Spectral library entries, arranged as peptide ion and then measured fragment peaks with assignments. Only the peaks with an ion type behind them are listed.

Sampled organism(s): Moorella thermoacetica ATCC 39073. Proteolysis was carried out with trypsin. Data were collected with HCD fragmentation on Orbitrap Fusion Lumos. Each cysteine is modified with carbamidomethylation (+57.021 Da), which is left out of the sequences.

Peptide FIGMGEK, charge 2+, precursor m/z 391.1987
120.081 : 88 imm F
129.103 : 47 y1-H2O
130.087 : 29 y1-NH3
147.113 : 42 y1
233.165 : 75 a2
246.090 : 14 internal GMG
258.145 : 10 y2-H2O
276.155 : 8 y2
333.177 : 35 y3
464.220 : 11 y4
521.240 : 100 y5
634.321 : 22 y6
Reliability: 0.99

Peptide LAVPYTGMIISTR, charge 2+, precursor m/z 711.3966
136.076 : 27 imm Y
143.118 : 7 internal AV-CO
157.134 : 13 a2
169.134 : 3 internal VP-CO
171.113 : 4 internal AV
175.119 : 11 y1
185.129 : 31 b2
197.129 : 4 internal VP
233.129 : 26 internal PY-CO
247.107 : 5 internal YT-H2O
261.124 : 12 internal PY
265.119 : 7 internal YT
284.197 : 3 b3
344.162 : 3 internal PYT-H2O
362.171 : 8 internal PYT
363.201 : 4 y3
476.285 : 7 y4
550.231 : 4 internal PYTGM
560.797 : 16 y10-H2O++
569.801 : 15 y10++
589.371 : 8 y5
663.323 : 4 internal PYTGMI
720.412 : 4 y6
777.430 : 26 y7
878.477 : 53 y8
1041.540 : 27 y9
1120.582 : 3 y10-H2O
1138.594 : 100 y10
1237.653 : 3 y11
Reliability: 0.99